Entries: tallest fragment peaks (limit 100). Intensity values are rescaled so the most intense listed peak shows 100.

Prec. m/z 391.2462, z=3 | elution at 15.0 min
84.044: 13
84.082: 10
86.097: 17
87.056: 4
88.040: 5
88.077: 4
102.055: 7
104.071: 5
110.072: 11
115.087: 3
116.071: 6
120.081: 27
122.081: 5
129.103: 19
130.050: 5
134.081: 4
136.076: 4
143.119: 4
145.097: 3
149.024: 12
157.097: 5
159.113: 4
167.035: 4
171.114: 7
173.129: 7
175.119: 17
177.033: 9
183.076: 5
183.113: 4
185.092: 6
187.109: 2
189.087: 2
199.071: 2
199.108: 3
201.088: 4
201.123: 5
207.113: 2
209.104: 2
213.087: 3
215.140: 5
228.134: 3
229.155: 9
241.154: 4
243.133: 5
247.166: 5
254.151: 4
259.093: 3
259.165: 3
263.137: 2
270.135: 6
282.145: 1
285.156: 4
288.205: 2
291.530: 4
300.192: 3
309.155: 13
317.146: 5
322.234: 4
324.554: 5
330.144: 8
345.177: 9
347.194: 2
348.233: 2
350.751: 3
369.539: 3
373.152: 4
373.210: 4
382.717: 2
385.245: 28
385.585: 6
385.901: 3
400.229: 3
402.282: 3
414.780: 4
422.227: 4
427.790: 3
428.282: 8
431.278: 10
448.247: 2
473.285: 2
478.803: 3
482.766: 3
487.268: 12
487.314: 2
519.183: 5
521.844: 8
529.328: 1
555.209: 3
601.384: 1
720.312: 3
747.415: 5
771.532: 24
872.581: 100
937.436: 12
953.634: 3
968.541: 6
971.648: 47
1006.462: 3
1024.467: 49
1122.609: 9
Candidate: EAVTARKKLR
How sure: very strong
Mass error: -2.5 ppm
Intensity explained: 41%
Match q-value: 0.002
From protein: Germinal-center associated nuclear protein (MCM3AP, O60318)
Observed mass: 1170.717 Da
Ions assigned: 84.044 imm E-18; 84.082 imm K-17; 86.097 imm L/I; 102.055 a1; 175.119 y1; 183.076 b2-18; 201.088 b2; 282.145 b3-18; 288.205 y2; 291.530 y7^3+; 324.554 y8^3+; 348.233 y9^3+; 350.751 y5^2+; 385.245 precursor-18^3+; 427.790 y7-18^2+; 428.282 y7-17^2+; 521.844 y9^2+; 771.532 y6; 872.581 y7; 953.634 y8-18; 971.648 y8

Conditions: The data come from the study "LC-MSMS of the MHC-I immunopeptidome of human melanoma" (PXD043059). The sample under study is from Homo sapiens. Sample details: extract: MHC class I immunoprecipitated peptides. There was no protease digestion in this experiment. MS used: orbitrap.